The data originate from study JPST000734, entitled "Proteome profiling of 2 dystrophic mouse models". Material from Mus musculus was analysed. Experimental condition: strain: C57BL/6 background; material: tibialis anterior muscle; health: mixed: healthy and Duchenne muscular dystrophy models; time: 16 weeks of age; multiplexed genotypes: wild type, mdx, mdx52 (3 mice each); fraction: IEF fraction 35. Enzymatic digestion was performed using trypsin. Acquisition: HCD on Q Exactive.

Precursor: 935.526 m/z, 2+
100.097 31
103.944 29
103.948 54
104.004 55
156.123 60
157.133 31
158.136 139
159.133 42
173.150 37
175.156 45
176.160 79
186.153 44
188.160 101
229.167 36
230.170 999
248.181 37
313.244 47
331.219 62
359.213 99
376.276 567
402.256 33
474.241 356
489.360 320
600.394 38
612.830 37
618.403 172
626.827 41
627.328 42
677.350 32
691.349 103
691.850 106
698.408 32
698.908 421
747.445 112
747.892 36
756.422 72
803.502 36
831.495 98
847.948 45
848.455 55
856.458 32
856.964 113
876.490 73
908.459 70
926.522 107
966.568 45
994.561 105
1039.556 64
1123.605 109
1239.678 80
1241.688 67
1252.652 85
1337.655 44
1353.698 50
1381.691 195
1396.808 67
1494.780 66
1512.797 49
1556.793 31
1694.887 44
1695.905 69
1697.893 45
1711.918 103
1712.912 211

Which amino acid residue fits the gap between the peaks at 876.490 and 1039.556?
Peak-to-peak difference 163.066; matches tyrosine (Y), residue mass 163.063.

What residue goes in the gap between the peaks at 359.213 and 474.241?
The spacing of 115.028 matches aspartate (D), whose residue mass is 115.027.

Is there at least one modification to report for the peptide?
Yes. To be listed: a TMT 6/10/11-plex tag on the N-terminus, a TMT 6/10/11-plex tag on K3 and a TMT 6/10/11-plex tag on K9.

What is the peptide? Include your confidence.
[TMT6plex]-EDK[TMT6plex]YEEEIK[TMT6plex] - confident

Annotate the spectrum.
tag ion at 230.17, y1 at 376.28, y7²⁺ at 698.91, b2 at 474.24, y2 at 489.36, b7 at 1381.69, y3 at 618.40, y4 at 747.45, b5 at 1123.61, p-H2O²⁺ at 926.52, b7²⁺+i at 691.85, b4 at 994.56, b7²⁺ at 691.35, b1 at 359.21, b3 at 831.50, b6 at 1252.65, y5 at 876.49, y8²⁺ at 756.42, y7 at 1396.81, b8 at 1494.78, y6 at 1039.56, a1 at 331.22, a7 at 1353.70, a4 at 966.57, b6²⁺+i at 627.33, b6²⁺ at 626.83, y3-H2O at 600.39, a3 at 803.50, b8²⁺ at 747.89

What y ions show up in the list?
y1, y2, y3, y4, y5, y6, y7 and y8.

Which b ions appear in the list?
b1, b2, b3, b4, b5, b6, b7 and b8.